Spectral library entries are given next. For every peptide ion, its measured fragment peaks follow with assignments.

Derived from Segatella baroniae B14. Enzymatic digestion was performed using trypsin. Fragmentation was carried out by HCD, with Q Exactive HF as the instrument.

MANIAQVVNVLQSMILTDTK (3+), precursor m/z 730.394
173.145 (11)
186.124 (16) internal-VN-CO
194.870 (13)
200.103 (21) internal-AQ
205.650 (13)
214.119 (36) internal-VN
217.486 (18)
237.551 (12)
248.160 (53) y2
263.139 (12)
299.172 (19) internal-ANI
301.208 (14)
313.186 (22) internal-IAQ
317.127 (54) b3
363.187 (15) y3
402.216 (31) y7-H2O²⁺
430.210 (18) b4
443.204 (15)
458.157 (12)
464.233 (63) y4
501.250 (13) b5
503.243 (21)
508.240 (56)
577.317 (47) y5
629.307 (38) b6
672.909 (14)
676.296 (18)
690.401 (60) y6
711.350 (43) b7-NH3
728.373 (49) b7
810.428 (18)
821.445 (39) y7
822.436 (20)
827.442 (25) b8
838.470 (16)
908.474 (93) y8
910.495 (14)
941.487 (37) b9
942.508 (13)
1018.523 (27) y9-H2O
1019.500 (52) y9-NH3
1036.523 (100) y9
1040.555 (36) b10
1149.609 (56) y10
1248.668 (17) y11
Confidence in the match: secure

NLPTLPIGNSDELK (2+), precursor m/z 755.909
108.052 (4)
120.081 (3)
129.102 (4) y1-H2O
130.086 (3) y1-NH3
136.076 (4)
147.113 (5) y1
155.118 (5)
171.113 (7) internal-IG
181.097 (28) internal-PT-H2O
183.113 (7)
183.148 (3) internal-LP-CO
187.144 (3)
199.108 (17) internal-PT
200.139 (40) a2
211.143 (2) internal-LP
228.134 (11) b2
260.196 (4) y2
294.181 (27) internal-LPT-H2O
297.120 (2)
310.175 (2)
311.177 (2)
312.191 (9) internal-LPT
323.134 (4)
325.187 (4) b3
341.145 (4)
408.224 (5) b4-H2O
426.236 (5) b4
435.234 (3)
454.228 (2)
461.272 (2)
486.753 (10) y9²⁺
504.265 (3) y4
511.326 (2) a5
521.308 (5) b5-H2O
522.323 (2)
539.320 (3) b5
543.296 (6) y10²⁺
574.359 (2)
584.266 (4) internal-PIGNSD
591.301 (5) y5
642.348 (13) y12²⁺
642.842 (9)
696.278 (2)
705.340 (2) y6
711.388 (3)
713.305 (3)
762.362 (15) y7
763.352 (7)
770.479 (8)
809.367 (2)
826.396 (4)
827.386 (2)
839.439 (7)
875.445 (5) y8
910.478 (2)
954.488 (4) y9-H2O
955.474 (4) y9-NH3
972.499 (100) y9
1085.583 (12) y10
1141.564 (2)
1186.628 (7) y11
1196.613 (3)
1266.664 (3) y12-NH3
1283.683 (25) y12
Confidence in the match: secure